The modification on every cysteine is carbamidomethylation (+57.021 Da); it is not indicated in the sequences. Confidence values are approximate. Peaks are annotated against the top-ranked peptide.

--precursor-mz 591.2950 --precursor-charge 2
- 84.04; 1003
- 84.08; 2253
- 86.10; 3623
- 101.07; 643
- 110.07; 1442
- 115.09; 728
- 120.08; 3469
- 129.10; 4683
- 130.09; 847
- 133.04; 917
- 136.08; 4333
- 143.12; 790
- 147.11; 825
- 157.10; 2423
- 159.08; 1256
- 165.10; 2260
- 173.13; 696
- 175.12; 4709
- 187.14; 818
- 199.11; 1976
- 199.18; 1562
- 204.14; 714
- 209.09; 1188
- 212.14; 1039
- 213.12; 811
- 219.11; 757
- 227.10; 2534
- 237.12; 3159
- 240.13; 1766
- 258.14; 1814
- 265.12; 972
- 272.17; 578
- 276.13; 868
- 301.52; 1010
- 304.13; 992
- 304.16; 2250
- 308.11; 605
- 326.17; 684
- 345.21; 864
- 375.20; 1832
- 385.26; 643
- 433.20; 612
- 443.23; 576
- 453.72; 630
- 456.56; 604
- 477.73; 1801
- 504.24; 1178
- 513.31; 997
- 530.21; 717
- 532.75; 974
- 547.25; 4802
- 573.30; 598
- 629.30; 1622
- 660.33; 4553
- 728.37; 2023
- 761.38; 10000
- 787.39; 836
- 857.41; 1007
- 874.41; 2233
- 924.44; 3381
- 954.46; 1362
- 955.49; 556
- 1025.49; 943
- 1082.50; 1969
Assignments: y1 +R at 175.12 | y2 +E at 304.16 | y3 +E at 433.20 | y4 +N at 547.25 | y5 +I at 660.33 | y6 +T at 761.38 | y7 +Y at 924.44 | y8 +T at 1025.49 | y9 +G at 1082.50 | b2 +VG at 157.10 | b3 +T at 258.14 | y4-NH3 at 530.21 | y7-H2O++ at 453.72 | y9-H2O++ at 532.75 | b3-H2O at 240.13 | b5-H2O at 504.24 | a2 at 129.10 | int. GT at 159.08 | int. TY-CO at 237.12 | int. TY at 265.12 | E-H2O immonium at 84.04 | L/I immonium at 86.10 | Y immonium at 136.08
Peptide: VGTYTINEER
ID confidence: 99%
Chemical formula: C50H80N14O19 | Mass error: +2.6 ppm | Matched intensity: 56% | Bond coverage: 9 of 9 | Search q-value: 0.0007 | Protein: Glutamate ABC transporter substrate-binding protein (OGH68_02860, A0ABY6I431) | Species: Streptomyces peucetius | Precursor neutral mass: 1180.575 Da | Residues the ladder does not order: none

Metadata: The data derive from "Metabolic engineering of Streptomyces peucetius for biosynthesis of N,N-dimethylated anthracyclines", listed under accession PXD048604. The sample material stems from Streptomyces peucetius subsp. caesius. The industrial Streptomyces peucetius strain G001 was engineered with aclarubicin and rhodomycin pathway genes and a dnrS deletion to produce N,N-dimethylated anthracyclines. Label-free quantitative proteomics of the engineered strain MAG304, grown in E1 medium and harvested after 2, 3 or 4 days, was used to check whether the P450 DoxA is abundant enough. The digesting enzyme was trypsin. Instrument: Q Exactive HF (fragmentation by HCD).